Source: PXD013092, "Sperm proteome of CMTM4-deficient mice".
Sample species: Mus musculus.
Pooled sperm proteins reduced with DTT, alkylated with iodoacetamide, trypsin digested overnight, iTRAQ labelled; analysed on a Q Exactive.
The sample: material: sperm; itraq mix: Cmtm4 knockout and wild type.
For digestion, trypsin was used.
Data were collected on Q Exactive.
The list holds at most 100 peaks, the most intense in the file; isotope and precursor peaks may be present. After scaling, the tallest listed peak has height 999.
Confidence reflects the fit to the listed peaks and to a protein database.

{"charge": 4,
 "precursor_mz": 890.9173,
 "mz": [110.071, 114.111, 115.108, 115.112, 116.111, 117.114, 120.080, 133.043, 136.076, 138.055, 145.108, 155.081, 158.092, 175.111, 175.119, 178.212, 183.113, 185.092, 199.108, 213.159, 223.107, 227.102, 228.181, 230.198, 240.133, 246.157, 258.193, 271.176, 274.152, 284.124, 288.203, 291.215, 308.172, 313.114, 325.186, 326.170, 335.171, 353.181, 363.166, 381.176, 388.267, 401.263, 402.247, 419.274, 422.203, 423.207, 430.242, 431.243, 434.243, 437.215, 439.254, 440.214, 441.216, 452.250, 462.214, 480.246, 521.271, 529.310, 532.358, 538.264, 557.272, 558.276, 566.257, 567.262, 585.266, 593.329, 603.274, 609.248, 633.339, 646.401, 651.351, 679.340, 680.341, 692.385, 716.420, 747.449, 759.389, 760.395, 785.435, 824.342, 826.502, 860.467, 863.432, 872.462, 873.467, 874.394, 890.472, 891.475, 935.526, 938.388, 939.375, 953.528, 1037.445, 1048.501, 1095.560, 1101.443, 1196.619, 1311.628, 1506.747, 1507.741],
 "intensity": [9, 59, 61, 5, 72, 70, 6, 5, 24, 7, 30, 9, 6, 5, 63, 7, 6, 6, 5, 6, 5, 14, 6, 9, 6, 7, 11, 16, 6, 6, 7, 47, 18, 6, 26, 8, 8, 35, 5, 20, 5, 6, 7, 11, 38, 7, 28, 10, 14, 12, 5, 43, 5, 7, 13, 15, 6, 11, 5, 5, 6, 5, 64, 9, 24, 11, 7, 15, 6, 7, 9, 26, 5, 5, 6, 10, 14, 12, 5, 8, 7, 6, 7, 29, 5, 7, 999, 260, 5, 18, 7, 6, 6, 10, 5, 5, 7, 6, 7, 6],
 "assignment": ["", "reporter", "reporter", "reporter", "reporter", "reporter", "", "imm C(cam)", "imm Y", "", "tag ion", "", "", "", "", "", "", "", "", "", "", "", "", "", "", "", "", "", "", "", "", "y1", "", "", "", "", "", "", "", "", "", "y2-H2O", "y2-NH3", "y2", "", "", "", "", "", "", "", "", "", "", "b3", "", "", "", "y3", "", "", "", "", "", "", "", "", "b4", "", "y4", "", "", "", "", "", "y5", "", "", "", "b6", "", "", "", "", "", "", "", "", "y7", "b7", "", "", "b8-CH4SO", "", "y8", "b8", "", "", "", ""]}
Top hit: (+144.10)-DAMM(+15.99)SQNYSETPGPEVIVNNQC(+57.02)STTNLQK(+144.10)
Assignment confidence: 0.80
Other contenders: (+144.10)-DAM(+15.99)MSQNYSETPGPEVIVNNQC(+57.02)STTNLQK(+144.10) (prob. 0.20)
Protein match: A-kinase anchor protein 4 (Akap4, Q60662)
Location: 739-767
Taxon: Mus musculus
Measured neutral mass: 3559.640 Da